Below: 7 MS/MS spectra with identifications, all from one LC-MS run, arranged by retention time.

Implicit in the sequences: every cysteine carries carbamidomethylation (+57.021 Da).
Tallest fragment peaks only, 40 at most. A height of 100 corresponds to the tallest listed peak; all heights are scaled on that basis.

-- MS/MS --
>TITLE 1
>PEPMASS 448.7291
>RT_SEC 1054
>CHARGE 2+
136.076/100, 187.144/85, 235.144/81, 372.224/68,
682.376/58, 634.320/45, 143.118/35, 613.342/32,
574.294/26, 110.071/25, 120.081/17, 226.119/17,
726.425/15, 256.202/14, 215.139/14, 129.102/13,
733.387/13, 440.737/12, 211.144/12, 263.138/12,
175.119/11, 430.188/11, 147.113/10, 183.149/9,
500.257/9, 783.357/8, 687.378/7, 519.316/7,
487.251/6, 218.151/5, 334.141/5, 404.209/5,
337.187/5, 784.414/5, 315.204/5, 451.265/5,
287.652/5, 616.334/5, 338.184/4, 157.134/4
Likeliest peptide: YVFDPQK
Estimated probability: 99%
Molecular formula: C43H61N9O12
Theoretical neutral mass: 895.4440 Da
Bonds covered: 5 of 6
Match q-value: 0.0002
Protein match: Selenocysteine-specific elongation factor (SMAX5B_014087, A0A2U9BGH1)
Protein positions: 573-579
Organism: Scophthalmus maximus
Identified fragments:
- 120.081: imm(F)
- 129.102: y(1)-H2O
- 136.076: imm(Y)
- 147.113: y(1)
- 226.119: PQ internal
- 235.144: a(2)
- 263.138: b(2)
- 372.224: y(3)
- 487.251: y(4)
- 634.320: y(5)
- 733.387: y(6)

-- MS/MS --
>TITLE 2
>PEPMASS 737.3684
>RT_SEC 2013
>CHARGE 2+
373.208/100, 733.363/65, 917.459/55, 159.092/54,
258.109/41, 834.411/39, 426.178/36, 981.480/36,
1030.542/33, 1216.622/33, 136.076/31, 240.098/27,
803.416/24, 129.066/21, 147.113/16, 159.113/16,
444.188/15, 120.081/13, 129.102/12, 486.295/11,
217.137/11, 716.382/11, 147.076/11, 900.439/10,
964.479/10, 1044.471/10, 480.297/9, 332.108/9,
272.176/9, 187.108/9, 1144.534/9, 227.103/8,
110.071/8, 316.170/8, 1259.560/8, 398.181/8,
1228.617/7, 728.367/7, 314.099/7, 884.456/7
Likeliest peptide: EQWLNSTEIPEK
Estimated probability: 99%
Molecular formula: C65H100N16O23
Theoretical neutral mass: 1472.7147 Da
Bonds covered: 8 of 11
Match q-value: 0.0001
Identified fragments:
- 129.102: y(1)-H2O
- 147.113: y(1)
- 159.092: imm(W)
- 227.103: PE internal
- 240.098: b(2)-H2O
- 258.109: b(2)
- 373.208: y(3)
- 426.178: b(3)-H2O
- 444.188: b(3)
- 486.295: y(4)
- 716.382: y(6)
- 728.367: p-H2O(2+)
- 803.416: y(7)
- 900.439: y(8)-NH3
- 917.459: y(8)
- 1030.542: y(9)
- 1216.622: y(10)
Probably mixed in: ESDYFTPQGEFR (2+), giving b(3) 332.108, y(6) 733.363, y(7) 834.411, y(8) 981.480

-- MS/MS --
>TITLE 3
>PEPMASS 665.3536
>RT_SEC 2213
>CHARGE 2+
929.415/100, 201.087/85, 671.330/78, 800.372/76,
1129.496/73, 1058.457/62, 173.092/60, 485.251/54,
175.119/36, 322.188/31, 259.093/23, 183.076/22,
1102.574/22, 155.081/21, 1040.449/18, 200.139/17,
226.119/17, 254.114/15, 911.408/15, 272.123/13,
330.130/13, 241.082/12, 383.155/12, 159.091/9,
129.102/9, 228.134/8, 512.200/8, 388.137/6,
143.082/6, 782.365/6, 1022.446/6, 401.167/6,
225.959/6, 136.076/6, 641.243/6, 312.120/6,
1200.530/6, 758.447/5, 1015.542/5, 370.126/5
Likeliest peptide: NISEQEVLEIR
Estimated probability: 99%
Molecular formula: C56H96N16O21
Theoretical neutral mass: 1328.6936 Da
Bonds covered: 5 of 10
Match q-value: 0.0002
Identified fragments:
- 175.119: y(1)
- 200.139: a(2)
- 228.134: b(2)
- 758.447: y(6)
- 782.365: b(7)-H2O
- 800.372: b(7)
- 1015.542: y(8)
- 1102.574: y(9)
Probably mixed in: EAAEEEWYFR (2+), giving b(2) 201.087, b(3) 272.123, y(2) 322.188, b(4) 401.167, y(3) 485.251, y(4) 671.330, y(6) 929.415, y(7) 1058.457, y(8) 1129.496, y(9) 1200.530

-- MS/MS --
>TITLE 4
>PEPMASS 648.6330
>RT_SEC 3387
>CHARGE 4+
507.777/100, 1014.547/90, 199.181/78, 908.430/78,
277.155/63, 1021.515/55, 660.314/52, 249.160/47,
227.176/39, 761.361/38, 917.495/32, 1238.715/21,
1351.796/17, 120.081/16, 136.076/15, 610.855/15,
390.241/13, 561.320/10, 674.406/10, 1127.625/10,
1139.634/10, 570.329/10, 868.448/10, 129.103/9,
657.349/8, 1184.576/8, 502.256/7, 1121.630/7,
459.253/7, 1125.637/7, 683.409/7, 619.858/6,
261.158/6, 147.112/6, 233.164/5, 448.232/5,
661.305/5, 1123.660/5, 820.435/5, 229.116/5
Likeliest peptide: LILDSGVVRPTLTVLPPSSEELKK
Estimated probability: 90%
Molecular formula: C117H203N29O36
Theoretical neutral mass: 2590.4946 Da
Bonds covered: 7 of 23
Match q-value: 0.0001
Identified fragments:
- 129.103: y(1)-H2O
- 147.112: y(1)
- 199.181: a(2)
- 227.176: b(2)
- 229.116: LD internal
- 459.253: y(8)(2+)
- 507.777: y(9)(2+)
- 674.406: b(13)-H2O(2+)
- 683.409: b(13)(2+)
- 820.435: y(7)
- 917.495: y(8)
- 1014.547: y(9)
- 1127.625: y(10)
Probably mixed in: IYIFTPDLCR (2+), giving b(2) 277.155, b(3) 390.241, y(3) 448.232, y(5) 660.314, y(6) 761.361, y(7) 908.430, y(8) 1021.515, y(9) 1184.576

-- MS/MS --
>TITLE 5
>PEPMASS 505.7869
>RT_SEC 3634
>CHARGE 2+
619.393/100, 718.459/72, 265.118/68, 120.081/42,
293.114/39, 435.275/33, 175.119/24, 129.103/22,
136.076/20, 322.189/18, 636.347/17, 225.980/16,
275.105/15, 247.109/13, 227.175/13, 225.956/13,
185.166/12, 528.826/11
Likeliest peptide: EYVLALFR
Estimated probability: 99%
Molecular formula: C49H75N11O12
Theoretical neutral mass: 1009.5597 Da
Bonds covered: 5 of 7
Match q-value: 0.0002
Identified fragments:
- 120.081: imm(F)
- 136.076: imm(Y)
- 175.119: y(1)
- 265.118: a(2)
- 275.105: b(2)-H2O
- 293.114: b(2)
- 322.189: y(2)
- 435.275: y(3)
- 619.393: y(5)
- 718.459: y(6)

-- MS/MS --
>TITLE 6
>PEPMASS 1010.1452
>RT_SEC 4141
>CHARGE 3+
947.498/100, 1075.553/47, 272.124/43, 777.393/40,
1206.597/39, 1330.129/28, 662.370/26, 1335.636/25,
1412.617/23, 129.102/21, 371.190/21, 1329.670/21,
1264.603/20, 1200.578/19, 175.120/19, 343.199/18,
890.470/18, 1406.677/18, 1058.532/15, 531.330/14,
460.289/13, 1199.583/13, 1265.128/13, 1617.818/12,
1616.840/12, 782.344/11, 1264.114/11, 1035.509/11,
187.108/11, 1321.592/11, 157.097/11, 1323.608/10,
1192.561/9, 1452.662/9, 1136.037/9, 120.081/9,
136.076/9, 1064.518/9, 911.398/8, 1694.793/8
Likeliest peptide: GVDVMEGASIHSNDPLAEMQGLDMATAIR
Estimated probability: 99%
Molecular formula: C125H206N36O45S3
Theoretical neutral mass: 3027.4100 Da
Bonds covered: 18 of 28
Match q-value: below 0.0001
Identified fragments:
- 129.102: a(2)
- 157.097: b(2)
- 175.120: y(1)
- 272.124: b(3)
- 343.199: a(4)
- 371.190: b(4)
- 460.289: y(4)
- 531.330: y(5)
- 662.370: y(6)
- 777.393: y(7)
- 890.470: y(8)
- 947.498: y(9)
- 1035.509: y(19)(2+)
- 1058.532: y(10)-NH3
- 1075.553: y(10)
- 1199.583: y(23)(2+)
- 1206.597: y(11)
- 1264.114: y(24)(2+)
- 1335.636: y(12)
- 1406.677: y(13)
- 1412.617: b(14)
- 1616.840: y(15)

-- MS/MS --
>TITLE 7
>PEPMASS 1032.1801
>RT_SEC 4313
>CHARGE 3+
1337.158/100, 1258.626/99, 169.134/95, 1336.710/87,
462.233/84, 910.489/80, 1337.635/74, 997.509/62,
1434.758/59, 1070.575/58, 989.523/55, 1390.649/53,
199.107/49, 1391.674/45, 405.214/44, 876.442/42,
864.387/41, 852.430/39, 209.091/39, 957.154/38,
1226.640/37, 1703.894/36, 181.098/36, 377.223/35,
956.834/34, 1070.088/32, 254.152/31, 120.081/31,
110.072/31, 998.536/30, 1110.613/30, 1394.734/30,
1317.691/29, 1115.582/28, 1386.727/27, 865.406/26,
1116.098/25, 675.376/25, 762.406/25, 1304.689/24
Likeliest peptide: EPPVGVDDM[+15.9949]GPQILHVYELLNSGPSTVSK
Estimated probability: 90%
Molecular formula: C136H216N34O46S
Theoretical neutral mass: 3093.5329 Da
Bonds covered: 8 of 28
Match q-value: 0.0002
Identified fragments:
- 110.072: imm(H)
- 199.107: a(2)
- 209.091: b(2)-H2O
- 254.152: PVG internal
- 405.214: b(4)-H2O
- 462.233: b(5)-H2O
- 675.376: y(7)
- 762.406: y(8)
- 876.442: y(9)
- 956.834: y(27)(3+)
- 989.523: y(10)
- 1070.088: y(20)(2+)
- 1226.640: y(23)-CH4SO(2+)
- 1258.626: y(23)(2+)
- 1394.734: y(13)
- 1434.758: y(27)(2+)

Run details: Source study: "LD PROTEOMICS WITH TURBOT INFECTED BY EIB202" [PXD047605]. Species sampled: Scophthalmus maximus. Experimental condition: material: liver lipid droplets; time: 48 hours post-injection; treatment: PBS injection (control). Enzymatic digestion was performed using trypsin. Data were collected with HCD fragmentation on Q Exactive HF.